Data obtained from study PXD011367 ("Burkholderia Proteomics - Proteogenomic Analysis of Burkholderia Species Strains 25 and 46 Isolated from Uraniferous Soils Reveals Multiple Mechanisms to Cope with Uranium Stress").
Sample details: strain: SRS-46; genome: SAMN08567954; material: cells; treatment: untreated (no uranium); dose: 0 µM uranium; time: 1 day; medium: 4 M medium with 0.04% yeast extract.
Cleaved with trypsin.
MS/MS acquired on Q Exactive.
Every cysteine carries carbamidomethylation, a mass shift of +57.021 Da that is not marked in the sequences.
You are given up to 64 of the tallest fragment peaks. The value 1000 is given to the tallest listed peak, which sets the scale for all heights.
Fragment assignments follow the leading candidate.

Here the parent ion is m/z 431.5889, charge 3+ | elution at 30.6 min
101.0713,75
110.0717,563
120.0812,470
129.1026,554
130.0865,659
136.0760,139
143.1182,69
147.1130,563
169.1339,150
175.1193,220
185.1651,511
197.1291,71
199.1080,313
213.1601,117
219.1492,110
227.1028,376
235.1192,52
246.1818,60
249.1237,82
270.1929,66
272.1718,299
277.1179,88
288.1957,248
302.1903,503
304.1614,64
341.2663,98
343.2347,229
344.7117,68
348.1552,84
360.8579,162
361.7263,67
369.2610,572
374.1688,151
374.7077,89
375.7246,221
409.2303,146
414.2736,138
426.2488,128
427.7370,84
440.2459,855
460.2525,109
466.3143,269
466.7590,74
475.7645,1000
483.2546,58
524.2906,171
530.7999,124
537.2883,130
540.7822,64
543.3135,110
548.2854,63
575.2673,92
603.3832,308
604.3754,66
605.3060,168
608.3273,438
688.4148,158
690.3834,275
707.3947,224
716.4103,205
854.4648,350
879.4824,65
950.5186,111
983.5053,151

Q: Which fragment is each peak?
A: 110.07 [immonium H], 120.08 [immonium F], 129.10 [y1-H2O], 130.09 [y1-NH3], 147.11 [y1], 169.13 [internal VP-CO], 185.17 [internal LV-CO], 197.13 [internal VP], 213.16 [internal LV], 235.12 [internal PH], 246.18 [y2], 249.12 [internal FE-CO], 270.19 [b2], 277.12 [internal FE], 302.19 [b5^2+], 341.27 [a3], 343.23 [y3], 348.16 [internal FEA], 369.26 [b3], 375.72 [b6^2+], 414.27 [y4], 440.25 [b7^2+], 466.31 [b4], 466.76 [b8-H2O^2+], 475.76 [b8^2+], 524.29 [b9^2+], 543.31 [y5], 690.38 [y6], 879.48 [b7], 950.52 [b8]

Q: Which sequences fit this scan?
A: RLVPHFEAPVK
Confidence: 0.99

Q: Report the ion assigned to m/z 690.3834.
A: The signal at m/z 690.3834 is annotated y6: the last 6 residues (FEAPVK), charge 1+.

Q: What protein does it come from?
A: Glutamine synthetase (glnA, A0AA89CCD6, Burkholderia cepacia), residues 324 to 334 (not unique: other genes encoding it, 2).

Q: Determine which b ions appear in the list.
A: b2, b3, b4, b5, b6, b7, b8 and b9.

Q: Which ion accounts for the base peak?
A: Peak m/z 475.7645 -> b8^2+: the first 8 residues (RLVPHFEA), charge 2+.